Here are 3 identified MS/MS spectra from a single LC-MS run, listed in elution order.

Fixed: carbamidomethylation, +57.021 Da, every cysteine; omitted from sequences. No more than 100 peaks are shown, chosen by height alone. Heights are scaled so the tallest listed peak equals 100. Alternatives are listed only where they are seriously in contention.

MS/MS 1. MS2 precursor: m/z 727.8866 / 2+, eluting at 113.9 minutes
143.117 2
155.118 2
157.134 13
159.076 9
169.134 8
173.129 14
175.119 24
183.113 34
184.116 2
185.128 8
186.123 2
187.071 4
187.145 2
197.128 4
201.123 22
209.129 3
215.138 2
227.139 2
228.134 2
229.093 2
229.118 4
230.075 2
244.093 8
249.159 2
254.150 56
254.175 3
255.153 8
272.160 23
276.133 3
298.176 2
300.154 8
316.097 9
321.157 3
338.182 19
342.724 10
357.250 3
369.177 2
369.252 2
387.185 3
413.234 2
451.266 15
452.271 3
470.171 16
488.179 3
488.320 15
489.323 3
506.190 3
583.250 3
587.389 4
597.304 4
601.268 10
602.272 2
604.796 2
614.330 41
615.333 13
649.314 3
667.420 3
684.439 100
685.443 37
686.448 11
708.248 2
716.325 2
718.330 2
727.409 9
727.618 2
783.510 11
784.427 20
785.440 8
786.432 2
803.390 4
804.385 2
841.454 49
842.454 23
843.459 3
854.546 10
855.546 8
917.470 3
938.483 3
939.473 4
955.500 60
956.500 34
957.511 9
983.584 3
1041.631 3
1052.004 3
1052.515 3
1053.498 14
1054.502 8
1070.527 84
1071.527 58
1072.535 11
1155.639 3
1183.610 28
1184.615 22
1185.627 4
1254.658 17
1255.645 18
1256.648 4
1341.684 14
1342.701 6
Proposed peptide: LSALDNGGIYLYR (confidence 0.99)
Formula: C66H103N17O20
Bond coverage: 9 of 12
Source protein: Right handed beta helix domain-containing protein (Bd1141, Q6MNU3)
Species: Bdellovibrio bacteriovorus
Neutral mass: 1453.759 Da
Fragment matches: internal AL-CO (157.134), internal SA (159.076), a2+ (173.129), y1+ (175.119), b2-H2O+ (183.113), b2-H2O+ 13C (184.116), internal AL (185.128), b2+ (201.123), internal GGI (228.134), internal NGG (229.093), internal LD (229.118), internal DN (230.075), b3-H2O+ (254.150), b3-H2O+ 13C (255.153), b3+ (272.160), internal ALD (300.154), y2-NH3+ (321.157), y2+ (338.182), internal SALD (387.185), y3+ (451.266), y3+ 13C (452.271), y4-NH3+ (597.304), y4+ (614.330), y4+ 13C (615.333), y8+ (955.500), y8+ 13C (956.500), y8+ 13C2 (957.511), y9-NH3+ (1053.498), y9-NH3+ 13C (1054.502), y9+ (1070.527), y9+ 13C (1071.527), y9+ 13C2 (1072.535), y10+ (1183.610), y10+ 13C (1184.615), y10+ 13C2 (1185.627), y11+ (1254.658), y12+ (1341.684)

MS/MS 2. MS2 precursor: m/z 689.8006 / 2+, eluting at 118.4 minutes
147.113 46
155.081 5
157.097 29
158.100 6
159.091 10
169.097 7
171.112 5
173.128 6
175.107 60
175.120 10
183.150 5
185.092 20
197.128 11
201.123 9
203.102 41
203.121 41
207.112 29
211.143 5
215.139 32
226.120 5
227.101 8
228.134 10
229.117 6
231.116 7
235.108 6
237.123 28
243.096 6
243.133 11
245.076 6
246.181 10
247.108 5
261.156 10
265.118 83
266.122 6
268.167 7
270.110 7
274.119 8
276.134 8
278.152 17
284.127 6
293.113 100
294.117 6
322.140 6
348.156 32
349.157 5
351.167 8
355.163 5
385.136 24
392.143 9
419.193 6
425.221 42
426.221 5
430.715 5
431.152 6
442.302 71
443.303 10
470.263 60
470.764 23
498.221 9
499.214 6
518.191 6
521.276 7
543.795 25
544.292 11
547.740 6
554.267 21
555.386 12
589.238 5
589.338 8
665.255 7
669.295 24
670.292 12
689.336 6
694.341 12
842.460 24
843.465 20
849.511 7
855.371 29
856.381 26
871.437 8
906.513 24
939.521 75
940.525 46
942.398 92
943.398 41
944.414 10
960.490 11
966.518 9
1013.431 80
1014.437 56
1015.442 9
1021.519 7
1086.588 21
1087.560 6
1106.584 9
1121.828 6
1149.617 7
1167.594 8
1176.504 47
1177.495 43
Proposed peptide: TTYASWDEFMK (confidence 0.99)
Formula: C63H87N13O20S
Bond coverage: 9 of 10
Source protein: RNA methyltransferase, TrmH family, group 1 (Bd3538, Q6MHK3)
Species: Bdellovibrio bacteriovorus
Neutral mass: 1377.587 Da
Fragment matches: y1+ (147.113), immonium W (159.091), a2+ (175.107), b2-H2O+ (185.092), b2+ (203.102), y2+ (278.152), internal YAS (322.140), b3-H2O+ (348.156), b3-H2O+ 13C (349.157), internal DEF (392.143), b4-H2O+ (419.193), y3+ (425.221), y3+ 13C (426.221), y8-H2O++ (498.221), internal SWDE (518.191), y4+ (554.267), y5+ (669.295), y6+ (855.371), y6+ 13C (856.381), y7+ (942.398), y7+ 13C (943.398), y8+ (1013.431), y8+ 13C (1014.437), y8+ 13C2 (1015.442), y9+ (1176.504)

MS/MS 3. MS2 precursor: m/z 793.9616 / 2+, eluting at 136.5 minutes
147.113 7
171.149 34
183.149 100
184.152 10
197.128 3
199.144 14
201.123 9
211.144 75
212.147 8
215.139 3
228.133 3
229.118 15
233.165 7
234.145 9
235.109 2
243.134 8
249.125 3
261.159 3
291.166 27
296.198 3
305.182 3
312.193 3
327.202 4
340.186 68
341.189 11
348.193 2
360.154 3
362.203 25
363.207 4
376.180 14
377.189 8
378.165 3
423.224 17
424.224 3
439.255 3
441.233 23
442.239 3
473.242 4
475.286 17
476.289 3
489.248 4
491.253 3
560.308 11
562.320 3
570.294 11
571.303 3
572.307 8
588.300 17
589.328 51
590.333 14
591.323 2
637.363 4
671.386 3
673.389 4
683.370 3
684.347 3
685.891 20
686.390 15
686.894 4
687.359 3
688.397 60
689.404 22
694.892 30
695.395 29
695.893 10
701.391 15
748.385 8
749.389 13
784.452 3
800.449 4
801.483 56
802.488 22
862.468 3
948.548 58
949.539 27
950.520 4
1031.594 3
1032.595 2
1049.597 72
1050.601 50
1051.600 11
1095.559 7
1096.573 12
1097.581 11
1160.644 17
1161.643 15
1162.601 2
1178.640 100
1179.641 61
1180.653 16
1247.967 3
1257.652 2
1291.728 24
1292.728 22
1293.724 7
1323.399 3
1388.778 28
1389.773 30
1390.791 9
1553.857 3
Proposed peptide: VVPLETFIVNLAGSK (confidence 0.99)
Formula: C74H123N17O21
Bond coverage: 13 of 14
Neutral mass: 1585.909 Da
Fragment matches: y1+ (147.113), a2+ (171.149), internal PL-CO (183.149), internal PL-CO 13C (184.152), internal VP (197.128), b2+ (199.144), internal PL (211.144), internal PL 13C (212.147), internal LE-CO (215.139), internal NL (228.133), internal FI-CO (233.165), y2+ (234.145), internal LE (243.134), internal TF (249.125), internal FI (261.159), y3+ (291.166), b3+ (296.198), internal IVN (327.202), internal PLE (340.186), internal PLE 13C (341.189), internal ETF-H2O (360.154), y4+ (362.203), y4+ 13C (363.207), internal ETF (378.165), internal VPLE (439.255), internal PLET (441.233), internal PLET 13C (442.239), y5+ (475.286), y5+ 13C (476.289), internal LETF (491.253), y6-NH3+ (572.307), internal PLETF (588.300), y6+ (589.328), y6+ 13C (590.333), y12-H2O++ (637.363), y13-H2O++ (685.891), y13-H2O++ 13C (686.390), y13-H2O++ 13C2 (686.894), y7+ (688.397), y7+ 13C (689.404), y13++ (694.892), y13++ 13C (695.395), y13++ 13C2 (695.893), internal PLETFI (701.391), y8-NH3+ (784.452), y8+ (801.483), y8+ 13C (802.488), y9+ (948.548), y10-H2O+ (1031.594), y10-H2O+ 13C (1032.595), y10+ (1049.597), y10+ 13C (1050.601), y10+ 13C2 (1051.600), y11+ (1178.640), y11+ 13C (1179.641), y11+ 13C2 (1180.653), y12+ (1291.728), y12+ 13C (1292.728), y12+ 13C2 (1293.724), y13+ (1388.778), y13+ 13C (1389.773)

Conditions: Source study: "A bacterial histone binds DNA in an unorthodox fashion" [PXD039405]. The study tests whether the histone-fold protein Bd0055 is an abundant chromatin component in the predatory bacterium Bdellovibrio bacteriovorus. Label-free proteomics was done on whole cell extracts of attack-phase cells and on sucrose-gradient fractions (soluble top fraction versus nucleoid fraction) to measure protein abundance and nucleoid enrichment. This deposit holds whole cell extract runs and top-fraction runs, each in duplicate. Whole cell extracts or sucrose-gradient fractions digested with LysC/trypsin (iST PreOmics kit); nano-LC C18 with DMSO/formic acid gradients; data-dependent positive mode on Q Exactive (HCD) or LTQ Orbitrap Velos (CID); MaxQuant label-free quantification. Recorded for this sample: organism: Bdellovibrio bacteriovorus; material: cells; extract: whole cell extract; method: Q Exactive, HCD, 120 min gradient. For digestion, trypsin was used. Peptides were fragmented with HCD.